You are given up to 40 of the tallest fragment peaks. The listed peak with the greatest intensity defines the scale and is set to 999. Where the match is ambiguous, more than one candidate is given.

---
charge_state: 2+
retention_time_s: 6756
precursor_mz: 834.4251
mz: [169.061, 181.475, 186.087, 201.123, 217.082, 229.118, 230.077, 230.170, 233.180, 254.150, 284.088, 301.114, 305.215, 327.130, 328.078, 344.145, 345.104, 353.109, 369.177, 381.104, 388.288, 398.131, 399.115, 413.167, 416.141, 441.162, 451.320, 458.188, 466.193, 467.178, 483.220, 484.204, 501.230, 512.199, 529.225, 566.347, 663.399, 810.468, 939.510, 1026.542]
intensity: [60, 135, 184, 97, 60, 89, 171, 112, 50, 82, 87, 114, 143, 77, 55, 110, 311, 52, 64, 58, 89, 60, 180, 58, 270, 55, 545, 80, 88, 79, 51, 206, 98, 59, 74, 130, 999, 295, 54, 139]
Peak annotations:
b2-NH3	169.061
b2	186.087
internal-LS	201.123
internal-SE	217.082
internal-DL	229.118
internal-ND	230.077
b3-NH3	284.088
b3	301.114
whole tag	305.215
internal-DDL	344.145
internal-NDD	345.104
b4-H2O	398.131
b4-NH3	399.115
b4	416.141
y1	451.320
internal-NDDL	458.188
a5	501.230
b5-NH3	512.199
b5	529.225
y2	566.347
y3	663.399
y4	810.468
y5	939.510
y6	1026.542
Call: ANDDLLSEFPDK[TMTpro]
Match confidence: 99%
Alternatives: none found
Mods: a TMTpro tag on K12
Share of listed intensity explained: 77%
Cleavages seen: 10 of 11
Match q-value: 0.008
Order not shown by the fragments: A1-N2

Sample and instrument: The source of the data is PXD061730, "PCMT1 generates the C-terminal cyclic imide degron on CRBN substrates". The study covers Homo sapiens and Mus musculus. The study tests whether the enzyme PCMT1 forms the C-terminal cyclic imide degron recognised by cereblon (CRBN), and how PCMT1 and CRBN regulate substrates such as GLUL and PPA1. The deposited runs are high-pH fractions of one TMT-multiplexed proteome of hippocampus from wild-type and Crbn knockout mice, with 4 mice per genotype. The sample: run type: fraction series; material: hippocampus; tmt channels: wild type and Crbn knockout mice (4 each); fraction: 10. Digestion protease: trypsin. Instrument = Orbitrap Eclipse; fragmentation = HCD.